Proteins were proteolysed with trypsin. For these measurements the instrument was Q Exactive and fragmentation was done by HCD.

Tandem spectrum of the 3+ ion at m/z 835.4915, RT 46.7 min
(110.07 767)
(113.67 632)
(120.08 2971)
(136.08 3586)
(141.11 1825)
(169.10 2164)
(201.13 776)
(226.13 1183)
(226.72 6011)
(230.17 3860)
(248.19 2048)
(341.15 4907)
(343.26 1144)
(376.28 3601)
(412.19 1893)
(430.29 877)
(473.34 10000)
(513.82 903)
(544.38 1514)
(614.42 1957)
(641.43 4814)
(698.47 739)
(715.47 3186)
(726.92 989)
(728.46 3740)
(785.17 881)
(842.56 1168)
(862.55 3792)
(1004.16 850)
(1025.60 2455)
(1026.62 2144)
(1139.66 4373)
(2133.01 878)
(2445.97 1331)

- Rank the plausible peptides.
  {"(+229.16)-LSIATFYNPAGDAIISPAPK(+229.16)": "99%"}

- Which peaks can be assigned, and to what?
  Imm-F at 120.08, Imm-Y at 136.08, int(PA-CO) at 141.11, int(PA) at 169.10, int(SI) at 201.13, int(PAG) at 226.13, whole tag at 230.17, int(PAGD) at 341.15, b1 at 343.26, y1 at 376.28, int(TFY) at 412.19, b2 at 430.29, y2 at 473.34, y3 at 544.38, b4 at 614.42, y4 at 641.43, b5 at 715.47, y5 at 728.46, b6 at 862.55, b7 at 1025.60, b7 iso1 at 1026.62, b8 at 1139.66

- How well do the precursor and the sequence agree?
  m/z (calc) = 835.4770; error = +17.3 ppm.

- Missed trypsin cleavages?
  No, none.

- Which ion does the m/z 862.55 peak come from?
  m/z 862.55, ion b6, the first 6 residues (LSIATF), charge 1+.

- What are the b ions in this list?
  b1, b2, b4, b5, b6, b7 and b8.